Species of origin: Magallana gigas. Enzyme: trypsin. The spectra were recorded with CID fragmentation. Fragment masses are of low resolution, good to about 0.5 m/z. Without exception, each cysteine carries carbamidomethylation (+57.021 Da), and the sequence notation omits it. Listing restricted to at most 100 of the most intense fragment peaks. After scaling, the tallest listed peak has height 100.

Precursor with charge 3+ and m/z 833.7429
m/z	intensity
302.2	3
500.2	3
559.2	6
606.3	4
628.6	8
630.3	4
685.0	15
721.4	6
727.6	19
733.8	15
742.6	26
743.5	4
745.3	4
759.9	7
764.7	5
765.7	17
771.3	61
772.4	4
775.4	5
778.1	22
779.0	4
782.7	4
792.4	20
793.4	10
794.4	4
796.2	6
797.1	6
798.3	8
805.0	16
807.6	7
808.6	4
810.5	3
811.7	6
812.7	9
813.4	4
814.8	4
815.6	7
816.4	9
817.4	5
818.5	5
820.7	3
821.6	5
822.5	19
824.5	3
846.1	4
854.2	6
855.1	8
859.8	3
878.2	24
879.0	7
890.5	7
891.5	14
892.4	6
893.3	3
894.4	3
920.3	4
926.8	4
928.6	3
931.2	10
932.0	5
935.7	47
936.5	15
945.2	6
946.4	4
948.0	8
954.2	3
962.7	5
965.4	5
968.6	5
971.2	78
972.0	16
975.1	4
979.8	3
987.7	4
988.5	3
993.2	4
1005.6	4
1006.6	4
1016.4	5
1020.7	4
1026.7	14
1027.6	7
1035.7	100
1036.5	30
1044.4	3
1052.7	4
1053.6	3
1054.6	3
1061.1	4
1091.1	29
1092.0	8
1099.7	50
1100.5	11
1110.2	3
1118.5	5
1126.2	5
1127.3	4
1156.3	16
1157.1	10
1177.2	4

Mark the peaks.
{"606.3": "y5", "721.4": "y6", "792.4": "y7", "891.5": "y8", "1118.5": "y10", "685.0": "y12^2+", "742.6": "y13^2+", "778.1": "y14^2+", "878.2": "y16^2+", "935.7": "y17^2+", "971.2": "y18^2+", "1035.7": "y19^2+", "1099.7": "y20^2+", "1156.3": "y21^2+", "771.3": "y21^3+", "302.2": "b3", "559.2": "b5", "630.3": "b6", "745.3": "b7", "1016.4": "b10", "805.0": "b15^2+", "1026.7": "y19-H2O^2+", "793.4": "y7 iso1", "892.4": "y8 iso1"}

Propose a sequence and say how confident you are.
  GMLQEADSLADLHNLVADNLMTK [0.99]

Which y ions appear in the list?
y5, y6, y7, y8, y10, y12, y13, y14, y16, y17, y18, y19, y20 and y21.

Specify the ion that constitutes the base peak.
m/z 1035.7, ion y19^2+, the last 19 residues (EADSLADLHNLVADNLMTK), charge 2+.

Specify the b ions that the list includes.
b3, b5, b6, b7, b10 and b15.